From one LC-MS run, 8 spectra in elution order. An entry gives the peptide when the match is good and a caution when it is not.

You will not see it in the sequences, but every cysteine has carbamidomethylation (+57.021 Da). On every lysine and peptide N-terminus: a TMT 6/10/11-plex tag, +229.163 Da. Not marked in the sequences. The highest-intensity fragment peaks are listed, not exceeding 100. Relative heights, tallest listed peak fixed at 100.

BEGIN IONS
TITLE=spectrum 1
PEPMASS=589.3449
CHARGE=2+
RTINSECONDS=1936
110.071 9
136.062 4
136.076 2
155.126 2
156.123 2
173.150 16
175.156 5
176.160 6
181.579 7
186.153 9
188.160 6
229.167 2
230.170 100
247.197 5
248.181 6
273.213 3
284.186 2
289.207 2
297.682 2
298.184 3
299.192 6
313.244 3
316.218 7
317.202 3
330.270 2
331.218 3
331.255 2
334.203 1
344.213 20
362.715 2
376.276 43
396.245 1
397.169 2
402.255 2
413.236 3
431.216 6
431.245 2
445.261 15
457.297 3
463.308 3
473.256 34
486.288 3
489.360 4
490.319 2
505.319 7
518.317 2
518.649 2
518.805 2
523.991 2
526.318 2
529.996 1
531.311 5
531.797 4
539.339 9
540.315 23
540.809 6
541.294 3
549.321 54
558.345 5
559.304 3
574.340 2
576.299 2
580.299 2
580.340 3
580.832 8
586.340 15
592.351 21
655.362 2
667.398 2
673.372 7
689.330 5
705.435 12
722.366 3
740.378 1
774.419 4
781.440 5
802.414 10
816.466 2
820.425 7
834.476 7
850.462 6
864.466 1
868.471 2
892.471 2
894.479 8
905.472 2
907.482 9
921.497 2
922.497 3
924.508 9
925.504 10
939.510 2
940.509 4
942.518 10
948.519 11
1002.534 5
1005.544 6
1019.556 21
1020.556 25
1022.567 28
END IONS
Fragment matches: no assignments
Candidates, best first: unassigned
Neutral mass: 1176.675 Da

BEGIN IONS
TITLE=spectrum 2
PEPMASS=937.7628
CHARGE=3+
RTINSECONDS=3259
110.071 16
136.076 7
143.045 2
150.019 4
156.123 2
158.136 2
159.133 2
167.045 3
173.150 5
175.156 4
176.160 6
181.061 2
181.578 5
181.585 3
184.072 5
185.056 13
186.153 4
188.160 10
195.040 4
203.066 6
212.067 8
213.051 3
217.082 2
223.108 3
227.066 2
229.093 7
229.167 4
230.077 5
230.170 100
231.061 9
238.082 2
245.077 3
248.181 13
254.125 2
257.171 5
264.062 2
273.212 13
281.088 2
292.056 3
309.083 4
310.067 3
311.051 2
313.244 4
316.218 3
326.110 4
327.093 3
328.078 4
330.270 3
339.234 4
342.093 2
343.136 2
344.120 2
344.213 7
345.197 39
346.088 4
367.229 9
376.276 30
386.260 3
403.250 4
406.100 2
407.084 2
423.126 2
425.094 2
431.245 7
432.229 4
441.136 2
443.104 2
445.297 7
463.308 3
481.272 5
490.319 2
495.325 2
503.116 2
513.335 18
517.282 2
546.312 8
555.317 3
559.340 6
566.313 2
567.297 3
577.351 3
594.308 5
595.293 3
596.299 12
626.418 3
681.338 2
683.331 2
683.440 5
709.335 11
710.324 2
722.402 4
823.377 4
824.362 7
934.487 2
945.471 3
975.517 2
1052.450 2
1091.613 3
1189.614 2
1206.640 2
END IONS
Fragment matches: no assignments
Candidates, best first: no peptide assigned
Neutral mass: 2810.267 Da

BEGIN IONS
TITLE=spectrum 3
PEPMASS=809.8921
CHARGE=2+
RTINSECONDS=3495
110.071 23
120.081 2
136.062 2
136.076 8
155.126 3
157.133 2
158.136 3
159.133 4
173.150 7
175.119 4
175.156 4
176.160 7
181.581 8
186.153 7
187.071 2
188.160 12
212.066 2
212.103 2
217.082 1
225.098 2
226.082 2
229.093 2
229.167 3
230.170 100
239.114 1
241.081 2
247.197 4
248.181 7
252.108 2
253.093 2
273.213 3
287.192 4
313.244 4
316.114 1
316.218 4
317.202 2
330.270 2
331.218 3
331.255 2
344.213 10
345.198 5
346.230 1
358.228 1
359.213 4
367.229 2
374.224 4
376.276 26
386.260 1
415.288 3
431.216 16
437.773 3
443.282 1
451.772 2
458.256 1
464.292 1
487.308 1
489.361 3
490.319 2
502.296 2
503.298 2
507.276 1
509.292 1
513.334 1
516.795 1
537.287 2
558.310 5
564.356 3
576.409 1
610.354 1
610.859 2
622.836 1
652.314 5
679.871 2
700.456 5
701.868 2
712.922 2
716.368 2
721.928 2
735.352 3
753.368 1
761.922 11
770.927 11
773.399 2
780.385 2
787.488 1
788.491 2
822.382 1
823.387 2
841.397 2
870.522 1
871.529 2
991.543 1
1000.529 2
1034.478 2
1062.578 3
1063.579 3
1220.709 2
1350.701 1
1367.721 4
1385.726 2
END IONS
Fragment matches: no assignments
Candidates, best first: not identified
Neutral mass: 1617.770 Da

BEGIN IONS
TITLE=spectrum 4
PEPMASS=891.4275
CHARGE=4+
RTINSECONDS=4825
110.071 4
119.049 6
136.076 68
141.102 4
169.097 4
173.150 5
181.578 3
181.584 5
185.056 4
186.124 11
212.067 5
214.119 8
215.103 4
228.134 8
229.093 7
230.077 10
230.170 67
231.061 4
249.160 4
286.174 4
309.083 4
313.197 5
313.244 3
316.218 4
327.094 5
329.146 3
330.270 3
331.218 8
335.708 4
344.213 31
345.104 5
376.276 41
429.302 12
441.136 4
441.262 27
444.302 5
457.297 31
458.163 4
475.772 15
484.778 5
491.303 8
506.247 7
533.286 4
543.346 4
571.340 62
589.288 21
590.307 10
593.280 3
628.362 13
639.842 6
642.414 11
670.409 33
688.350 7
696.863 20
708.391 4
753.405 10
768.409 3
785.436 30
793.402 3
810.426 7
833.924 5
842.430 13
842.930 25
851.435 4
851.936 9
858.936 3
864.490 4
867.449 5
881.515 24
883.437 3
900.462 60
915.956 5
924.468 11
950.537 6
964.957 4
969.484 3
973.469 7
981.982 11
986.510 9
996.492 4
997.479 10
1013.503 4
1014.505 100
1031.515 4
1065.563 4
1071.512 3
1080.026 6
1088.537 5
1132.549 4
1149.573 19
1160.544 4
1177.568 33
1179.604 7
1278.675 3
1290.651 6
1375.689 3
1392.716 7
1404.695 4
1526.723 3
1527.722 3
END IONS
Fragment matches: no assignments
Candidates, best first: unidentified
Neutral mass: 3561.681 Da

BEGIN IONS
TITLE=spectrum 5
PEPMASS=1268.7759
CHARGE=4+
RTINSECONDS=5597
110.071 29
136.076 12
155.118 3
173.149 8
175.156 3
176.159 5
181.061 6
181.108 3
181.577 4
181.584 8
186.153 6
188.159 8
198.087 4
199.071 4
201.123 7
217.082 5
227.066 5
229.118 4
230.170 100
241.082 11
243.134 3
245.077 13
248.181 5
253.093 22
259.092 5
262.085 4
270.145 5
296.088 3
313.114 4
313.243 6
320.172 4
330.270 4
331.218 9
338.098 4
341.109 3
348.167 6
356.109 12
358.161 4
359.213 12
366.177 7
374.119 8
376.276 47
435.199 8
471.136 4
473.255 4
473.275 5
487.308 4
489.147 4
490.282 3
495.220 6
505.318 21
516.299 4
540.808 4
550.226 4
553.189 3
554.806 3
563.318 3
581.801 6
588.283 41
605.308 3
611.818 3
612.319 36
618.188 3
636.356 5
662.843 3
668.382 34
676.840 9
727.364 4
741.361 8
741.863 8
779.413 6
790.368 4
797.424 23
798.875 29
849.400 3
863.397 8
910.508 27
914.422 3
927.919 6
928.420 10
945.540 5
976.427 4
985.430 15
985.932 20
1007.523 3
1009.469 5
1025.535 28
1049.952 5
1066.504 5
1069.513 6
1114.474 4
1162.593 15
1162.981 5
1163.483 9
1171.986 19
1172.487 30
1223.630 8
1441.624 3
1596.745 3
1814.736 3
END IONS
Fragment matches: no assignments
Candidates, best first: unknown
Neutral mass: 5071.074 Da

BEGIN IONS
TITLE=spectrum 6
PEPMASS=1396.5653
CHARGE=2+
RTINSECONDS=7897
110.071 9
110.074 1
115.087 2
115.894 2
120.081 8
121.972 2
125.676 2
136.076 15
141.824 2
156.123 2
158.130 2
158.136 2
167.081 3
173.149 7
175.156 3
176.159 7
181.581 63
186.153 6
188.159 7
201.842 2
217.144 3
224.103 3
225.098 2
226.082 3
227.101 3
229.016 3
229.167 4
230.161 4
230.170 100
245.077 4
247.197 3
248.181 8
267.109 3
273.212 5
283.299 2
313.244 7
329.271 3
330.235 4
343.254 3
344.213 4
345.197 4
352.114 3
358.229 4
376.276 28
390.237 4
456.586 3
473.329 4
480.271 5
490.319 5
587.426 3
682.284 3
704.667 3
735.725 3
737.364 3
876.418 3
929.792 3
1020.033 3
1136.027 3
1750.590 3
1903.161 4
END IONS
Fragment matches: no assignments
Candidates, best first: no confident match
Neutral mass: 2791.116 Da

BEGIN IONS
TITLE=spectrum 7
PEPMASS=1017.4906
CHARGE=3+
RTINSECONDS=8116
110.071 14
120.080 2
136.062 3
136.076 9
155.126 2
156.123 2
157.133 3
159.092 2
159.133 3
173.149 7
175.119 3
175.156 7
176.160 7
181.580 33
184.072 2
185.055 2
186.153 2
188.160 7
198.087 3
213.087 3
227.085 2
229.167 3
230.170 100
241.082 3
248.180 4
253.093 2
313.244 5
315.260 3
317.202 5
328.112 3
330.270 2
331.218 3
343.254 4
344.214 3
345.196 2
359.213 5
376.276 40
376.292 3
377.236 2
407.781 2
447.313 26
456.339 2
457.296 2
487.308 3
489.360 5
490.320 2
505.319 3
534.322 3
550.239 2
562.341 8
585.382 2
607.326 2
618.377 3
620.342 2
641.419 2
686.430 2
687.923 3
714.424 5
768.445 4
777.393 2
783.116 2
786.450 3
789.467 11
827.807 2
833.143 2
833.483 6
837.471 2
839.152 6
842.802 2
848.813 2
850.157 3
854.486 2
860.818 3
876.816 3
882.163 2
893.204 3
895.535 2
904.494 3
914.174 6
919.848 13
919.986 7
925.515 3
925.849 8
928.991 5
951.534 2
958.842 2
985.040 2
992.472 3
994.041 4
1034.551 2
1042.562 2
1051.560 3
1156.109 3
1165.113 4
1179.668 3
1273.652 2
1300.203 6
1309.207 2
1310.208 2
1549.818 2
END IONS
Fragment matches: no assignments
Candidates, best first: no confident match
Neutral mass: 3049.450 Da

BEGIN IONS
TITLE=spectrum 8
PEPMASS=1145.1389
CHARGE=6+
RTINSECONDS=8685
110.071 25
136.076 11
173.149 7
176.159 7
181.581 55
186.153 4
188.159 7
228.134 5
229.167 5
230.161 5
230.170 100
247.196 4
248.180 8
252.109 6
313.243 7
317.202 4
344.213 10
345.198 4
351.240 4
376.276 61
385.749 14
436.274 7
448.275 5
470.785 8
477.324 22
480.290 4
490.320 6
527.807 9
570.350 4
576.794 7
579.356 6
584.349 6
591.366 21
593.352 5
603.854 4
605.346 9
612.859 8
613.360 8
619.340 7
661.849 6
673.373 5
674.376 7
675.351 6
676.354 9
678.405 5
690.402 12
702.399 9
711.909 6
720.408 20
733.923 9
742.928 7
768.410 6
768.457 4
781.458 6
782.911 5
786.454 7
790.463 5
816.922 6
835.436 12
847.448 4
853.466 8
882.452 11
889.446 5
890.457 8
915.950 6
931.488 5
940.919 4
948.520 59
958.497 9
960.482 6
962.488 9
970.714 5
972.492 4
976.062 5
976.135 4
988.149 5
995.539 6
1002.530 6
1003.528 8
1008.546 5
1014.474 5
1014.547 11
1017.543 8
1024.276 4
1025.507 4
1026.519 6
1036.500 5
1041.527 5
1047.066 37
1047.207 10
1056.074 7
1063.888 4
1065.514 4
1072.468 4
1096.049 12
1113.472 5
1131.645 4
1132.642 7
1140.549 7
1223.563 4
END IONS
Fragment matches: no assignments
Candidates, best first: unassigned
Neutral mass: 6864.790 Da

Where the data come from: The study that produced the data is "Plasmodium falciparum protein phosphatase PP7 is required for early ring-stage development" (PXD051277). The sample comes from Plasmodium falciparum 3D7. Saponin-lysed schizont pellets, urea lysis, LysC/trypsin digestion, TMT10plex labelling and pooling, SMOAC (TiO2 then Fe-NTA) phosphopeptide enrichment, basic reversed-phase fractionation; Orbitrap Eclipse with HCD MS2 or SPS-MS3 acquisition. Conditions of this sample: strain: 3D7 DiCre PP7-HA:loxP; material: schizonts (saponin-lysed parasite pellet); medium: RPMI 1640 with Albumax II in human erythrocytes; extract: SMOAC phosphopeptide enrichment, basic reversed-phase fractionation; tmt channels: vehicle (DMSO) vs rapamycin-induced PP7 disruption, 5 each; fraction: fraction 4. Digestion of the proteins employed trypsin. Run on Orbitrap Eclipse, fragmented with HCD.